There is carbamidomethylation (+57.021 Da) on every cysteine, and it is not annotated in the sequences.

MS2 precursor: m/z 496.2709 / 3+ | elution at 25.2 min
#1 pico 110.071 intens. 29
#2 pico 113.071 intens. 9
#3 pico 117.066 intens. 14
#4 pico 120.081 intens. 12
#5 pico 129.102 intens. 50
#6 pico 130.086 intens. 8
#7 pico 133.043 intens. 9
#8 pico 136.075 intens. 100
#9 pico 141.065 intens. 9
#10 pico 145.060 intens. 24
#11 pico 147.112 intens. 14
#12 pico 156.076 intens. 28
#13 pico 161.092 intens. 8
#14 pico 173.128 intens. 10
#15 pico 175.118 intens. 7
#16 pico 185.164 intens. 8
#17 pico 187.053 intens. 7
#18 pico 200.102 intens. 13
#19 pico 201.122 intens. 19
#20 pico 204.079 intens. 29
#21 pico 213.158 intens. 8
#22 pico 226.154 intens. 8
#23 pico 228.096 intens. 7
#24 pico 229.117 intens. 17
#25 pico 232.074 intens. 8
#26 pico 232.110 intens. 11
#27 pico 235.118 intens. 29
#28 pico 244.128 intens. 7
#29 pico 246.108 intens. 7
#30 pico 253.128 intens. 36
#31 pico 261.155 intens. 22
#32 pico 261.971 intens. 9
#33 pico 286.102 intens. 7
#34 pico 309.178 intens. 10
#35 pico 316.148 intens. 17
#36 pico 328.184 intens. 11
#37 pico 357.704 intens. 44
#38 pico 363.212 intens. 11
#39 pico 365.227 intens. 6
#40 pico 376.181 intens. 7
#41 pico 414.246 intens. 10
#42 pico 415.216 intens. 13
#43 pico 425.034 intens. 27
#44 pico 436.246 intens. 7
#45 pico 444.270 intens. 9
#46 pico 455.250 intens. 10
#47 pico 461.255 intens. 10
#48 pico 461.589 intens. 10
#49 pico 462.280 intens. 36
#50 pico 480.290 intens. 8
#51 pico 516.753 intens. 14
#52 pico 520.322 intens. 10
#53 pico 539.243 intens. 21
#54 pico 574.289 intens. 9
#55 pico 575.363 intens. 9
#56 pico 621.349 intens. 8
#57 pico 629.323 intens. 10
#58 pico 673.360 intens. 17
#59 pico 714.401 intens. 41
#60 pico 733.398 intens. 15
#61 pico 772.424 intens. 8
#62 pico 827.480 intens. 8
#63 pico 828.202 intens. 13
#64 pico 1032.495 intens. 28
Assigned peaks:
- 156.076: y(1)
- 253.128: y(2)
- 480.290: y(4)
- 309.178: y(5)++
- 714.401: y(6)
- 357.704: y(6)++
- 827.480: y(7)
- 414.246: y(7)++
- 520.322: y(9)++
- 621.349: y(11)++
- 145.060: b(2)
- 246.108: b(3)
- 235.118: y(2)-H2O
- 462.280: y(4)-H2O
- 228.096: b(3)-H2O
- 117.066: a(2)
- 316.148: int. SDI
- 328.184: int. DIV
- 363.212: int. PHK
- 365.227: int. HKV
- 415.216: int. SDIV
- 110.071: immonium H
Proposed peptide: SGTSDIVLPHKVPH [high]
Modifications: none
Molecular formula: C66H107N19O20
Calculated mass: 1485.7940 Da
Error: -2.1 ppm
Explained intensity: 39%
Bond coverage: 9 of 13
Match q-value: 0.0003
Measured neutral mass: 1485.791 Da
Termini: one end was not made by the enzyme

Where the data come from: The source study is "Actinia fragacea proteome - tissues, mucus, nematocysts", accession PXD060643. organism=Actinia fragacea. The digestion used trypsin. Mass spectrometer Q Exactive HF, fragmentation HCD.